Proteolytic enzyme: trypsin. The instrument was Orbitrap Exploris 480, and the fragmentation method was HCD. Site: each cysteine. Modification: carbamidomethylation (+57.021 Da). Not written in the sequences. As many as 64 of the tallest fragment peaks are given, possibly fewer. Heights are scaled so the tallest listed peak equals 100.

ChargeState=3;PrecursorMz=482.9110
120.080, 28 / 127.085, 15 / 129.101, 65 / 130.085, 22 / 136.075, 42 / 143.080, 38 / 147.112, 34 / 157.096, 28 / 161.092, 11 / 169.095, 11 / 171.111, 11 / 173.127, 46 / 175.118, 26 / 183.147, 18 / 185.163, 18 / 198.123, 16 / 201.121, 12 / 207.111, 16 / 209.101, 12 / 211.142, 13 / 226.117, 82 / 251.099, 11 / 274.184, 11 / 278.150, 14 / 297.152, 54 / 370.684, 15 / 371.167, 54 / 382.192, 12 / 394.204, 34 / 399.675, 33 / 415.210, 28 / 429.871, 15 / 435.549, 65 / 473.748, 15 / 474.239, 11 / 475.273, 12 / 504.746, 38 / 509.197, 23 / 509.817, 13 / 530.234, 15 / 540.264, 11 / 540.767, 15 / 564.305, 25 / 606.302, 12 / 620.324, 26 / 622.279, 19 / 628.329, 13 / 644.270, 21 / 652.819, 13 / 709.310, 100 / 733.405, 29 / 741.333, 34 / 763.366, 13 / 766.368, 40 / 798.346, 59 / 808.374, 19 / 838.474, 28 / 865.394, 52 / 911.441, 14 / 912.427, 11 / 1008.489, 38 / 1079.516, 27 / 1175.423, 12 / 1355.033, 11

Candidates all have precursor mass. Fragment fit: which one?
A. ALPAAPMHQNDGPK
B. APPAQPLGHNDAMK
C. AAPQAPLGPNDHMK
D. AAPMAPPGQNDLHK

Result: C, AAPQAPLGPNDHMK.

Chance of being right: 0.99
Fragment ions:
129.101,y1-H2O
130.085,y1-NH3
143.080,b2
147.112,y1
278.150,y2
297.152,int APQ
371.167,y6++
394.204,int PQAP
399.675,y7++
415.210,y3
435.549,y12+++
504.746,y9++
530.234,y4
540.264,y10++
540.767,y10++ M+1
564.305,int PQAPLG
644.270,y5
652.819,y12++
741.333,y6
798.346,y7
911.441,y8
1008.489,y9
1079.516,y10